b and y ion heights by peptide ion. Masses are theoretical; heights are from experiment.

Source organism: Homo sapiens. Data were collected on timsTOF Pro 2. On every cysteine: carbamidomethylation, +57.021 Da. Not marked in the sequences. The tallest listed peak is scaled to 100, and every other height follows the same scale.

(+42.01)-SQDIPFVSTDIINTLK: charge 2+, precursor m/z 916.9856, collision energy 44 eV
258.1085:31(b(2))  260.1969:96(y(2))  475.2875:100(y(4))
486.2195:97(b(4))  816.4825:75(y(7))  916.4411:54(b(8))
1573.7744:24(b(14))

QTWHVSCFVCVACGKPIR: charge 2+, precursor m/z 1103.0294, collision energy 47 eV
385.2558:96(y(3))  652.3202:100(b(5))  730.4028:21(y(6))
899.3829:48(b(7))  1466.7065:60(y(12))  1553.7385:25(y(13))

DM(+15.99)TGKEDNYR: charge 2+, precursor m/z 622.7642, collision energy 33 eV
263.0696:100(b(2))  567.2521:80(y(4))  678.2763:47(b(6))
696.2947:64(y(5))  824.3897:73(y(6))

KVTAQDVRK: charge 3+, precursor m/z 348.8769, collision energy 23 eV
228.1707:32(b(2))  303.2139:76(y(2))  400.2554:100(b(4))
402.2823:79(y(3))  517.3093:99(y(4))  645.3679:44(y(5))
716.4050:50(y(6))  742.4094:24(b(7))  817.4526:30(y(7))

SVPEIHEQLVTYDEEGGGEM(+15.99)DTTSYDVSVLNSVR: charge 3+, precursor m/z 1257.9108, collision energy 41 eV
475.2623:55(y(4))  526.2871:31(b(5))  687.4148:63(y(6))
756.3724:100(b(13)^2)  774.4468:38(y(7))  873.5153:56(y(8))
1130.9973:31(y(21)^2)  1188.5109:68(y(22)^2)  1311.0634:44(b(24)^2)
1392.5951:44(b(25)^2)  1543.1588:51(b(28)^2)  1592.6930:35(b(29)^2)
1649.2350:58(b(30)^2)

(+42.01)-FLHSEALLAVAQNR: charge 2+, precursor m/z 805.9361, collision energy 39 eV
303.1703:68(b(2))  417.2205:81(y(3))  527.2612:16(b(4))
658.3631:100(y(6))  771.4471:100(y(7))  840.4250:69(b(7))
884.5312:27(y(8))  953.5091:79(b(8))

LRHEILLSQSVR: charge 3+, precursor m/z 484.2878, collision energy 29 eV
268.6506:19(b(4)^2)  270.1924:30(b(2))  325.1927:35(b(5)^2)
361.2194:33(y(3))  407.2514:11(b(3))  481.7927:27(b(8)^2)
489.2780:44(y(4))  536.2939:45(b(4))  576.3100:81(y(5))
649.3780:100(b(5))  689.3940:84(y(6))  762.4621:16(b(6))
802.4781:36(y(7))  915.5622:5(y(8))